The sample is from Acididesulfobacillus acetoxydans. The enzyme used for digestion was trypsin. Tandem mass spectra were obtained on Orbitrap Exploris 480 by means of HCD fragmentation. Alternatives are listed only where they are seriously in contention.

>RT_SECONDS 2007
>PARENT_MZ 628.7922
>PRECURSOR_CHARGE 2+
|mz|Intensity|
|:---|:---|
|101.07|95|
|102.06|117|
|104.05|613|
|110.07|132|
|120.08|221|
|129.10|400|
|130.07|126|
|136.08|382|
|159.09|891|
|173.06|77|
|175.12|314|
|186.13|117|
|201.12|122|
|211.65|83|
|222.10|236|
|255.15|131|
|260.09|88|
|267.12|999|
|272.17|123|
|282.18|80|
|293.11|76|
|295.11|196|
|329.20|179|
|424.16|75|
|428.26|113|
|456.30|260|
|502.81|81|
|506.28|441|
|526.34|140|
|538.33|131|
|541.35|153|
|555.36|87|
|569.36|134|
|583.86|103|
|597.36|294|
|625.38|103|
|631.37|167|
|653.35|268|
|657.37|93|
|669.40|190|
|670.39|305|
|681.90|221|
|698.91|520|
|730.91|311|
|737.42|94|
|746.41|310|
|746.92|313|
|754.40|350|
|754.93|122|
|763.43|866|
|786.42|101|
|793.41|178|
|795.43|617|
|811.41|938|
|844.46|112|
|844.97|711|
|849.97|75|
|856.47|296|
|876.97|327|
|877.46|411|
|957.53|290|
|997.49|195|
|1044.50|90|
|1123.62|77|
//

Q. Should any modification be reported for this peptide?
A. No.

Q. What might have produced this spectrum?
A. DGSWGTFPSFR
Conf.: high, 99%

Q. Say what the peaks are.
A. 811.41 y7, 159.09 W immonium, 506.28 y4, 754.40 y6, 175.12 y1, 653.35 y5, 120.08 F immonium, 997.49 y8, 793.41 y7-H2O, 260.09 b3, 173.06 b2
Looks chimeric with: LSVTWELVPGR/2 at m/z 628.86, with 201.12 b2, 329.20 y3, 428.26 y4, 541.35 y5, 670.39 y6, 856.47 y7, 957.53 y8